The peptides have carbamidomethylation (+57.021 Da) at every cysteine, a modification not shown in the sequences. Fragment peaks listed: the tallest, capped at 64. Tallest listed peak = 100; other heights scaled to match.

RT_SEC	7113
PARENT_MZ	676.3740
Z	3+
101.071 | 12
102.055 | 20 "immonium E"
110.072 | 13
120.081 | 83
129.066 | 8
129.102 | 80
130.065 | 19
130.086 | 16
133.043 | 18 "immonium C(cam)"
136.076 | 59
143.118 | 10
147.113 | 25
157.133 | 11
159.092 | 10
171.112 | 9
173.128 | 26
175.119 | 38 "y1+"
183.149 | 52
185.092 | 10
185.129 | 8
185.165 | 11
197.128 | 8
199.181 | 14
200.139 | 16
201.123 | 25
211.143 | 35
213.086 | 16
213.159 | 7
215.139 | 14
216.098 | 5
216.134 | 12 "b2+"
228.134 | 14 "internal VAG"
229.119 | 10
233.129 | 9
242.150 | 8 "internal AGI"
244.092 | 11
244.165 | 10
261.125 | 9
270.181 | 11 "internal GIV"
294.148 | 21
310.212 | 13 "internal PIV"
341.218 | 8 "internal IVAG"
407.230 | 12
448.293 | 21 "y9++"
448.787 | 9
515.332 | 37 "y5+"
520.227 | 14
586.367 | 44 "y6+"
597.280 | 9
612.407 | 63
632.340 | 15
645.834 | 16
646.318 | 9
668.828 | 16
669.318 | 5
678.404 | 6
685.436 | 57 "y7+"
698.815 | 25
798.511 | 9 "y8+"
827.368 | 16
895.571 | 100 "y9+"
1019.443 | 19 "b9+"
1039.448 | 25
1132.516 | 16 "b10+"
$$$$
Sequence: SKLGENETCIPIVAGIVAR
Reliability: 90%
Runners-up: none
Molecular formula: C87H151N25O28S | Calculated monoisotopic mass: 2026.0881 Da | Bonds covered: 8 of 18 | Protein match: Mitochondrial glutathione transporter SLC25A40 (SLC25A40, Q8TBP6) | Residues: 134-152 | Measured neutral mass: 2026.100 Da

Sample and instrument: The biological material was derived from Homo sapiens. The proteins were cleaved with trypsin. Fragmented using HCD.